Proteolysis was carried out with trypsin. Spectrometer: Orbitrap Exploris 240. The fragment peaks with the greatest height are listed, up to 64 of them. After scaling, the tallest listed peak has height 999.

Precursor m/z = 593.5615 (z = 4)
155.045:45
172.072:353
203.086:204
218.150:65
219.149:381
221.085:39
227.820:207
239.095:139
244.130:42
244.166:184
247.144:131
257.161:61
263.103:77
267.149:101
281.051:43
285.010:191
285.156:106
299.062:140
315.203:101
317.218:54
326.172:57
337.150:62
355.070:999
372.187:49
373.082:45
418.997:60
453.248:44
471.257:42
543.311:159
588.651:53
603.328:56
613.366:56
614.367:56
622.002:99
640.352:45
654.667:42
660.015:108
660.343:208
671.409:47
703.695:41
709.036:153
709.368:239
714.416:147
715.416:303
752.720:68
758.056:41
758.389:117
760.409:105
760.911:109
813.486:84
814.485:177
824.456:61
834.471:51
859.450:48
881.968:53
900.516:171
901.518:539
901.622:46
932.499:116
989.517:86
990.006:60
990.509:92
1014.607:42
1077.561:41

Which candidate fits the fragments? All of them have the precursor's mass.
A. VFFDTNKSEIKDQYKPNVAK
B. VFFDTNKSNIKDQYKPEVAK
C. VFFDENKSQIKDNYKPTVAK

B, namely VFFDTNKSNIKDQYKPEVAK. Counting the matched b and y ions gives 10 for A, 14 for B and 8 for C.

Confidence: firm, 99%
Assigned peaks:
218.150  y2
317.218  y3
543.311  y5
671.409  y6
834.471  y7
1077.561  y9
603.328  y10²⁺
760.409  y13²⁺
824.456  y14²⁺
989.517  y17²⁺
660.015  y17³⁺
709.036  y18³⁺
758.056  y19³⁺
247.144  b2
219.149  a2
660.343  y17³⁺+i
709.368  y18³⁺+i
760.911  y13²⁺+i
Likely also present: GNISVTANIAPK, 2+, precursor 592.84. Ions: b2 172.072, y2 244.166, b3 285.156, y3 315.203, b4 372.187, b5 471.257, y6 613.366, y7 714.416, y8 813.486, y9 900.516